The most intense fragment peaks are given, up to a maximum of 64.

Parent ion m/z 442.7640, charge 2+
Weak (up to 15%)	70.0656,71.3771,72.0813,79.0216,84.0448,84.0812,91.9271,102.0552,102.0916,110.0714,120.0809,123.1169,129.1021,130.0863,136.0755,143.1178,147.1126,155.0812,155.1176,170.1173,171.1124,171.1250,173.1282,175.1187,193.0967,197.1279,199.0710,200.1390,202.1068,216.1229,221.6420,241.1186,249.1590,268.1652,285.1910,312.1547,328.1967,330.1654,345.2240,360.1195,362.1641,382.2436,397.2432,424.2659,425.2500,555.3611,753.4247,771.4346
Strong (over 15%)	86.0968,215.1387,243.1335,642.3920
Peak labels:
ion	m/z
y1	175.1187
y3	345.2240
y4 2+	221.6420
y5	555.3611
y6	642.3920
y7	771.4346
b2	243.1335
b3	330.1654
y3-NH3	328.1967
y4-H2O	424.2659
y4-NH3	425.2500
y7-H2O	753.4247
b3-H2O	312.1547
a2	215.1387
internal GL-CO	143.1178
internal PG	155.0812
internal GL	171.1124
internal IPG	268.1652
immonium P	70.0656
immonium E-H2O	84.0448
immonium L/I	86.0968
immonium E	102.0552
Top hit: LESIPGLR 99%
Modifications: none
Chemical formula: C39H69N11O12
Calculated mass: 883.5127 Da
Precursor error: +0.8 ppm
Share of listed intensity explained: 77%
Bonds covered: 6 of 7
Organism: Coprothermobacter proteolyticus

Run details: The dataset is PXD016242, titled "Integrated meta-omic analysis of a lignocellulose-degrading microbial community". Experimental condition: organism: SEM1b microbial consortium (Ruminiclostridium thermocellum, Coprothermobacter proteolyticus, Methanothermobacter thermautotrophicus and others); material: cells from culture; medium: spruce cellulose medium; time: 13 h. Proteins were digested with trypsin. Precursors were fragmented using HCD; instrument: Q Exactive.